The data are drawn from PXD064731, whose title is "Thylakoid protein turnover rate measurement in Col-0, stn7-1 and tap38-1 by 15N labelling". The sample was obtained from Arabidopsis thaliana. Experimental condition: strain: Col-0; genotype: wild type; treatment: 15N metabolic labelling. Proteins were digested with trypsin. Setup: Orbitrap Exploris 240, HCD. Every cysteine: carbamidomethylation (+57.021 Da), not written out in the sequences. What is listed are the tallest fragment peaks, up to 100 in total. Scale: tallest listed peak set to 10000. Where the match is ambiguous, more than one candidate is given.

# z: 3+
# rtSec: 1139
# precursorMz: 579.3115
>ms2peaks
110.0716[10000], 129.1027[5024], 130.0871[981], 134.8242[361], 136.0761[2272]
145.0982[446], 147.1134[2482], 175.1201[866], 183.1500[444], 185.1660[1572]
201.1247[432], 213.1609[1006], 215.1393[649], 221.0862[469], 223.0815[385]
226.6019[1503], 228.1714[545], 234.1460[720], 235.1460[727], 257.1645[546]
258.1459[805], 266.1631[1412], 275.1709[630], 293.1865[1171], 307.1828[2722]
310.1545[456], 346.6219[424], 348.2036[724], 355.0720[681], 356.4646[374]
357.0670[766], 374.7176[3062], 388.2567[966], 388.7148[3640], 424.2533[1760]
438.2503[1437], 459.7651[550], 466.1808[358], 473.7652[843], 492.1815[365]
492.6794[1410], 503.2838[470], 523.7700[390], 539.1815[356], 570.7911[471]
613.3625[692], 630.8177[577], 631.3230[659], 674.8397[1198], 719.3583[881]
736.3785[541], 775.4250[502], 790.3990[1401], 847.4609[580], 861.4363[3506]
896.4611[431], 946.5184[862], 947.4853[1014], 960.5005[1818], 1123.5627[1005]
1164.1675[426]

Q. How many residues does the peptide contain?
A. It has 15 residues.

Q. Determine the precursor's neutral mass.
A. Evaluating 3 × (m/z − 1.00728) gives 1734.913 Da.

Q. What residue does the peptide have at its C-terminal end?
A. K, that is, lysine.

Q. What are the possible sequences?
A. {"HKPIHYVAASEDLQK": "99%"}

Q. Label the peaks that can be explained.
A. {"y1": 147.1134, "y2": 275.1709, "y3": 388.2567, "y4": 503.2838, "y6": 719.3583, "y7": 790.3990, "y8": 861.4363, "y9": 960.5005, "y10": 1123.5627, "y11 2+": 630.8177, "b2": 266.1631, "b5": 613.3625, "b5 2+": 307.1828, "b6 2+": 388.7148, "b7 2+": 438.2503, "b8": 946.5184, "b8 2+": 473.7652, "b12 2+": 674.8397, "y1-H2O": 129.1027, "y1-NH3": 130.0871, "y2-NH3": 258.1459, "PIH internal": 348.2036, "Imm-H": 110.0716, "Imm-Y": 136.0761, "y11 2+ isotope": 631.3230}

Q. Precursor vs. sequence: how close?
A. The theoretical value, m/z 579.3090, yields a relative error of +4.2 ppm.

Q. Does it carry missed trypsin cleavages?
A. None.